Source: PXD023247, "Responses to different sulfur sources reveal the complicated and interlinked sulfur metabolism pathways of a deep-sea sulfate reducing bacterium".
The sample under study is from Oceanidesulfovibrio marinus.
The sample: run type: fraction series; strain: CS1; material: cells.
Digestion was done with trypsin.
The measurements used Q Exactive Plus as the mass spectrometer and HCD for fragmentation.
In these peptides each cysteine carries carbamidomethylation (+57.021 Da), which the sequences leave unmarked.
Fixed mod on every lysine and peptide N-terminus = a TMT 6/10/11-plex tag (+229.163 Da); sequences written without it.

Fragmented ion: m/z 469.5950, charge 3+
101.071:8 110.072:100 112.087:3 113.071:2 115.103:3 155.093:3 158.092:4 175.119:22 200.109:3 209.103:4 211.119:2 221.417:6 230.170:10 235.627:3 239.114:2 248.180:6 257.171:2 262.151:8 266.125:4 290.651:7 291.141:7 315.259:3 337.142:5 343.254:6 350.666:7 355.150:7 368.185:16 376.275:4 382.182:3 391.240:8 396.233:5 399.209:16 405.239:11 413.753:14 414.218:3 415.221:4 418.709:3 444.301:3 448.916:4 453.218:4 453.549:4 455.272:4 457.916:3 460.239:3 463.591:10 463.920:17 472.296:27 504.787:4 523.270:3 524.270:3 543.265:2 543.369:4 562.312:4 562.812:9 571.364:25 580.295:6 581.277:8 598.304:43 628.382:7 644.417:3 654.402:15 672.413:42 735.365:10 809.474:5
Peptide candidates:
1. IEVTHQAHSR, 0.99
PTMs: only the fixed ones
Precursor mass error: +0.2 ppm
Backbone bonds with an ion: 9 of 9
From protein: 4-hydroxy-tetrahydrodipicolinate reductase (dapB, A0ABX6NEU1)
Protein positions: 221-230
Precursor neutral mass: 1405.763 Da
Order not fixed by the main ion series: none
Fragment annotation:
immonium Q	101.071
immonium H	110.072
immonium R-NH3	112.087
y1-NH3	158.092
y1	175.119
y3++	200.109
internal-AH	209.103
internal-TH-CO	211.119
tag ion	230.170
y4++	235.627
internal-TH	239.114
y2	262.151
internal-HQ	266.125
y5-H2O++	290.651
y5-NH3++	291.141
a1	315.259
b1	343.254
y6++	368.185
y3-NH3	382.182
b5-H2O++	396.233
y3	399.209
b5++	405.239
y7++	418.709
a2	444.301
y4-NH3	453.218
parent-H2O+++	463.591
parent-NH3+++	463.920
b2	472.296
b7++	504.787
a3	543.369
b3	571.364
y5-H2O	580.295
y5-NH3	581.277
y5	598.304
a4	644.417
b4-H2O	654.402
b4	672.413
y6	735.365
b5	809.474